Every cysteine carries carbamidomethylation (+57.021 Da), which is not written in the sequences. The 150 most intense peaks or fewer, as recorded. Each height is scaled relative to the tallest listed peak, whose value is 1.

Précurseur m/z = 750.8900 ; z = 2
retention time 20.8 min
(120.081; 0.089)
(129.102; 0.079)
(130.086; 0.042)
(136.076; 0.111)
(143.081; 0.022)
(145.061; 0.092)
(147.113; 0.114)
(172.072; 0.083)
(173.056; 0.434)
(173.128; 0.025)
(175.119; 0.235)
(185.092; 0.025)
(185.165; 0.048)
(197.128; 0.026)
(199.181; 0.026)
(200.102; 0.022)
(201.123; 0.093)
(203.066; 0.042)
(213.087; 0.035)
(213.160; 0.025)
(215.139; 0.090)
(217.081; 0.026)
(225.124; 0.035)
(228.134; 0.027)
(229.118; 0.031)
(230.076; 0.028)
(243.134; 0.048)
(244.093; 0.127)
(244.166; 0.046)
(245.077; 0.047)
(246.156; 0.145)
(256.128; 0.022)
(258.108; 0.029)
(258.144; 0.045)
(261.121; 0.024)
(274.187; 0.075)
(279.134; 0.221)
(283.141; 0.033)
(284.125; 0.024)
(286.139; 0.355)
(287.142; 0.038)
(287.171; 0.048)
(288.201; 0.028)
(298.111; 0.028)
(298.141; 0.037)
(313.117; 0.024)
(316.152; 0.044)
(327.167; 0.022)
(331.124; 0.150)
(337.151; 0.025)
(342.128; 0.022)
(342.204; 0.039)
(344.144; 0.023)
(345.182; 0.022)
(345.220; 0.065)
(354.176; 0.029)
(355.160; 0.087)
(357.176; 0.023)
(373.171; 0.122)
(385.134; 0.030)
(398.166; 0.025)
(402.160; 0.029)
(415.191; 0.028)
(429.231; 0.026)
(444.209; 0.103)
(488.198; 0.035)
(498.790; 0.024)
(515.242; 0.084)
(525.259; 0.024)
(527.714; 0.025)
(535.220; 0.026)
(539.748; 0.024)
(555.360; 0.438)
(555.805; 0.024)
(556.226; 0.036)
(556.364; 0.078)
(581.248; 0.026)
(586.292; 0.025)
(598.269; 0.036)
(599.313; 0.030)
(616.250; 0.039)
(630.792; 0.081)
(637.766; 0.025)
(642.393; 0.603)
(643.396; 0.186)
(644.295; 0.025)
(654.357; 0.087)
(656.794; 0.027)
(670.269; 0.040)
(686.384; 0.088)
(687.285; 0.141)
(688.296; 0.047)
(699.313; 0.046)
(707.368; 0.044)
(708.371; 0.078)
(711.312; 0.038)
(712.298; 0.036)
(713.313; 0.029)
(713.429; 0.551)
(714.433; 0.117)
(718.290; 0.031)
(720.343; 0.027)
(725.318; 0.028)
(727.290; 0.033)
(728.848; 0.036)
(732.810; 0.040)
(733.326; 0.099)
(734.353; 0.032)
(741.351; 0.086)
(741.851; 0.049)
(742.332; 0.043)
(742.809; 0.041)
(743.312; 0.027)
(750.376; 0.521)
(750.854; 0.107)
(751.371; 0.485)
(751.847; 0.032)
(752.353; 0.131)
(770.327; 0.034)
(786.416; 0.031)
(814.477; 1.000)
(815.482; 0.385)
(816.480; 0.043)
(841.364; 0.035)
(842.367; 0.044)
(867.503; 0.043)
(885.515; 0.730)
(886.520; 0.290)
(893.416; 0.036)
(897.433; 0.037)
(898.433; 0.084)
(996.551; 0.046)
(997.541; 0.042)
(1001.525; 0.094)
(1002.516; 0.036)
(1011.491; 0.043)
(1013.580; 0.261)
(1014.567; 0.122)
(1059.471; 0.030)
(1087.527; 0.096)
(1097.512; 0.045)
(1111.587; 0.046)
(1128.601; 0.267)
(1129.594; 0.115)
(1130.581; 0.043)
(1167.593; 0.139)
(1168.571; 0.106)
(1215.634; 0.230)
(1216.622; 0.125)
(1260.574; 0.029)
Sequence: (+43.01)-ELSDQATASPIVAR (confident, 99%)
Mods: carbamylation on the N-terminus; Molecular formula: C62H105N19O24; Theoretical neutral mass: 1499.7580 Da; Bond coverage: 11 of 13; Protein match: WD repeat-containing protein 44 (WDR44, Q5JSH3); Taxon: Homo sapiens; Neutral mass: 1499.765 Da
Annotation: 814.477 y8; 885.515 y9; 642.393 y6; 713.429 y7; 555.360 y5; 173.056 b1; 815.482 y8+i; 286.139 b2; 886.520 y9+i; 1128.601 y11; 1013.580 y10; 175.119 y1; 1215.634 y12; 643.396 y6+i; 331.124 internal SDQ; 246.156 y2; 244.093 internal DQ; 373.171 b3; 714.433 y7+i; 1129.594 y11+i; 444.209 internal LSDQ; 201.123 internal LS; 145.061 a1; 355.160 b3-H2O; 556.364 y5+i; 185.165 internal IV-CO; 996.551 y10-NH3; 258.144 a2; 316.152 internal LSD; 867.503 y9-H2O; 816.480 y8+2i; 203.066 internal SD; 670.269 b6-NH3; 287.142 b2+i; 298.141 internal LSD-H2O; 841.364 b8-H2O; 488.198 b4; 770.327 b7-H2O; 599.313 y12-H2O²⁺; 402.160 internal SDQA; 213.160 internal IV; 173.128 internal LS-CO; 185.092 internal SP; 357.176 internal TASP; 200.102 internal QA; 256.128 internal ASP

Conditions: The sample was prepared from Homo sapiens. Sample details: run type: fraction series; strain: HEK293; material: cells; fraction: 03. Proteins were digested with trypsin. Ion dissociation was performed by HCD.